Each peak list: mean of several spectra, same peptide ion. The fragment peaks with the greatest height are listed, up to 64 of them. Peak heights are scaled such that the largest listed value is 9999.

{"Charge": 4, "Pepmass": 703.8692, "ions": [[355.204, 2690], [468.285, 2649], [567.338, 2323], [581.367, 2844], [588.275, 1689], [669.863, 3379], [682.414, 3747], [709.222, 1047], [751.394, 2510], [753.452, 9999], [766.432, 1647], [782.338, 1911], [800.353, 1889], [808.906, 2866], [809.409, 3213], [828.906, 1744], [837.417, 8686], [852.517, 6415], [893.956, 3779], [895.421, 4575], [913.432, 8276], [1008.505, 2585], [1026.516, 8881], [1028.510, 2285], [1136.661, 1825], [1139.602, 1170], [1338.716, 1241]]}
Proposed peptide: EMQAKPDLIIGN[+0.9840]YSDGNLVATLLAHK - high
Mods: deamidation on N12 | Theoretical neutral mass: 2811.4477 Da | Explained intensity: 92% | Protein match: Sucrose synthase 1 (SH-1, P04712) | Protein positions: 398-423 | Protein's organism: Zea mays | Stretches of unproven order: E1-K5, P6-D7, S14-D15, G16-L18, A24-K26
Interpreted peaks:
355.204  y3
468.285  y4
581.367  y5
588.275  b5
669.863  y13++
682.414  y6
751.394  y14++
753.452  y7
782.338  b7-H2O
800.353  b7
808.906  y15++
809.409  y15++ isotope
828.906  y16-NH3++
837.417  y16++
852.517  y8
893.956  y17++
895.421  b8-H2O
913.432  b8
1008.505  b9-H2O
1026.516  b9
1136.661  y11
1139.602  b10
1338.716  y13

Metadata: The biological source of the sample is Zea mays. Fragmentation by CID.